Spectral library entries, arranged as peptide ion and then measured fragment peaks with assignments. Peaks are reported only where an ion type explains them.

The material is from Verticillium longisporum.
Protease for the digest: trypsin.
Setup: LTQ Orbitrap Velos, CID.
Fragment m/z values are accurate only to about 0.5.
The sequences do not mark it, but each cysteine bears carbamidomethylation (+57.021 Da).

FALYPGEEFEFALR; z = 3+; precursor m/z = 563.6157
-----
[495.26,999] b4
[597.90,863] y10 2+
[506.23,738] y4
[907.52,468] b8
[701.41,414] b12 2+
[528.02,344] b9 2+
[635.33,325] y5
[359.44,318] y3
[679.31,261] y11 2+
[592.43,251] b5 or b10 2+
[1401.69,162] b12
[692.32,159] b12-H2O 2+
-----
Confidence: firm, 99%

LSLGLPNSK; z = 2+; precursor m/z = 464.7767
-----
[615.48,999] y6
[728.54,808] y7
[445.27,645] y4
[455.68,590] parent-H2O 2+
[364.86,497] y7 2+
[484.21,252] b5
[201.17,209] b2
[729.58,162] y7 M+1
[616.66,140] y6 M+1
[173.22,133] a2
[815.55,133] y8
[371.36,76] b4
-----
Confidence: firm, 99%

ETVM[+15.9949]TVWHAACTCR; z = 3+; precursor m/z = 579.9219
-----
[531.27,999] y8 2+
[631.47,586] y10 2+
[562.85,394] b10-H2O 2+
[438.23,389] y7 2+
[596.38,378] y4
[738.37,345] y6
[659.17,311] b6-H2O
[704.89,261] y11 2+
[459.20,161] b4-H2O
[754.45,154] y12 2+
[436.16,96] y3
-----
Confidence: firm, 99%

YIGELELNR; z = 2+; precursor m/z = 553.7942
-----
[830.47,999] y7
[249.13,199] a2
[644.42,190] y5
[545.07,153] parent-H2O 2+
[531.27,150] y4
[277.03,101] b2
[402.24,74] y3
[435.31,65] a4
[463.30,63] b4
[831.49,45] y7 M+1
[289.24,42] y2
[773.33,38] y6
[818.28,31] b7
[576.17,27] b5
[175.11,22] y1
[705.19,21] b6
[472.45,21] y8 2+
-----
Confidence: firm, 99%

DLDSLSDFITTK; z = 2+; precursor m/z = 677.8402
-----
[811.49,999] y7
[668.98,606] parent-H2O 2+
[544.15,568] b5
[924.54,392] y8
[1006.50,392] b9
[1011.56,377] y9
[724.52,333] y6
[349.12,307] y3
[1107.62,234] b10
[526.14,233] b5-H2O
[631.42,214] b6
[609.49,210] y5
[229.04,169] b2
[344.22,150] b3
[1208.44,131] b11
-----
Confidence: firm, 99%